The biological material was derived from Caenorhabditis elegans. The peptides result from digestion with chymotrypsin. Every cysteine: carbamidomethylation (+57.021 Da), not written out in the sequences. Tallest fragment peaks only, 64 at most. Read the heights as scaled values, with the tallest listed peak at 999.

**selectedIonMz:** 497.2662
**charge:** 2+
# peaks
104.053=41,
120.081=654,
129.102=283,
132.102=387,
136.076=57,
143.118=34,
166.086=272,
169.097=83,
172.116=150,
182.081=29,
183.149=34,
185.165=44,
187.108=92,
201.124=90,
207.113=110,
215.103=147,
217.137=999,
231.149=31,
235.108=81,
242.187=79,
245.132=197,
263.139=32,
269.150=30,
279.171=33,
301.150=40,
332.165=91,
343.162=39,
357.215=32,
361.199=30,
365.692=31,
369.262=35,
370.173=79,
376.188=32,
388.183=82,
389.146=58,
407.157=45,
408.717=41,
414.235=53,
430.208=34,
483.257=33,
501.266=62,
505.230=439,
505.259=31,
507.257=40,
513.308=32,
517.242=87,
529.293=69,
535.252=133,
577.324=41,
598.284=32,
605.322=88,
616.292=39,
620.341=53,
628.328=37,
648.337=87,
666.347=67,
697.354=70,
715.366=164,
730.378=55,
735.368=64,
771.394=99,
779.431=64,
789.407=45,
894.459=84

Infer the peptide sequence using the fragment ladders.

The precursor appears at m/z 497.2662 with charge 2+; its neutral mass is 992.518 Da.

y series, read from the C-terminus, beginning at water plus a proton (19.018):
y1 132.102: +113.084 = L/I
y2 279.171: +147.069 = F
y ion 666.347: +387.176 = an unassigned stretch
y ion 779.431: +113.084 = L/I
y ion 894.459: +115.028 = D
MH+ exceeds the last y ion by 99.07, corresponding to V

b ladder, read from the N-terminal end, beginning with a proton (1.007):
b2 215.103: +214.096 = a gap (could be D + V, in either order)
b ion 513.308: +298.205 = an unassigned stretch
b ion 628.328: +115.020 = D
b ion 715.366: +87.038 = S
Interval from the last b ion to the full peptide (MH+ less H2O): 260.15 = a gap (could be F + L/I, in either order)

The complement of y 666.347 lies 185.12 from b 513.308: a gap (could be G + K, in either order)

Reading, N- to C-terminus: VDL[185.12]DSFL (unresolved stretches are given as masses). L = Leu or Ile.

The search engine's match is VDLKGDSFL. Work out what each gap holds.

The gap of 185.12 is KG, calculated 185.116.
The peptide's calculated mass is 992.518 Da.

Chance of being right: 0.99
Explained peaks:
120.081  Imm-F
132.102  y1
187.108  a2
215.103  b2
279.171  y2
301.150  int(KGD)
357.215  int(DLK)
388.183  int(KGDS)
407.157  int(GDSF)
414.235  int(DLKG)
513.308  b5
628.328  b6
648.337  y6-18
666.347  y6
697.354  b7-18
715.366  b7
779.431  y7
894.459  y8